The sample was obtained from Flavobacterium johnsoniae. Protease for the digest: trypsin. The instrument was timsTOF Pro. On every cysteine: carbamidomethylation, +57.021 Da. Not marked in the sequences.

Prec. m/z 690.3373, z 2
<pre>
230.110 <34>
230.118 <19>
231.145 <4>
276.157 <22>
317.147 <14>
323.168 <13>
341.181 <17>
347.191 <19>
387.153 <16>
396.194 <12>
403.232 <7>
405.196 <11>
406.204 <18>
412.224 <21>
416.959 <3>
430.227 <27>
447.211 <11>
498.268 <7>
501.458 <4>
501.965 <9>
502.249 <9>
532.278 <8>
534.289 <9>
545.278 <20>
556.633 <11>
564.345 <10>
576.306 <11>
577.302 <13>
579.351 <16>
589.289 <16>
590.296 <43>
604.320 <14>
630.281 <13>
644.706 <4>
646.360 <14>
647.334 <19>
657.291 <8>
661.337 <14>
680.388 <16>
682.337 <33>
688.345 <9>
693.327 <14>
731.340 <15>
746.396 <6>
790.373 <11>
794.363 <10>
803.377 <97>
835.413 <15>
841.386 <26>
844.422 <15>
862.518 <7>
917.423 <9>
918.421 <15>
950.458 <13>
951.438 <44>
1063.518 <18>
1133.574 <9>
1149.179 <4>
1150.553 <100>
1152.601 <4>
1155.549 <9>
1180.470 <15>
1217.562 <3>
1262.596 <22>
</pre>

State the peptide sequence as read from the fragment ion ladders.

The precursor ion at m/z 690.3373 carries charge 2+, so its neutral mass is 1378.660 Da.

The y-ion series, read from the C-terminus, with a start of 19.018 (water plus a proton):
y2 276.157: +257.139 = a gap that could be E + K, or R + T
y3 405.196: +129.039 = E
y4 502.249: +97.053 = P
y5 589.289: +87.040 = S
y6 688.345: +99.056 = V
y7 803.377: +115.032 = D
y8 950.458: +147.081 = F
The gap from the last y ion to the whole peptide (MH+) is 429.21, which corresponds to an unassigned stretch

The b series goes from the N-terminus, and its starting value is a proton (1.007):
b2 230.110: +229.103 = a gap that could be Q + T
b3 317.147: +87.037 = S
b4 430.227: +113.080 = L/I
b5 577.302: +147.075 = F

Putting the steps together: {229.103}SLFDVSPE{257.139}. This is not a full sequence. Any L could be I.

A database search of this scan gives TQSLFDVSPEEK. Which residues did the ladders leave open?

229.103: TQ, 229.106 by calculation
257.139: EK, 257.138 by calculation
The peptide's calculated mass is 1378.662 Da.

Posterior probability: 0.99
Peaks accounted for: 230.110: b2, 276.157: y2, 317.147: b3, 405.196: y3, 412.224: b4-H2O, 430.227: b4, 502.249: y4, 532.278: y9 2+, 577.302: b5, 589.289: y5, 688.345: y6, 803.377: y7, 950.458: y8, 1063.518: y9, 1150.553: y10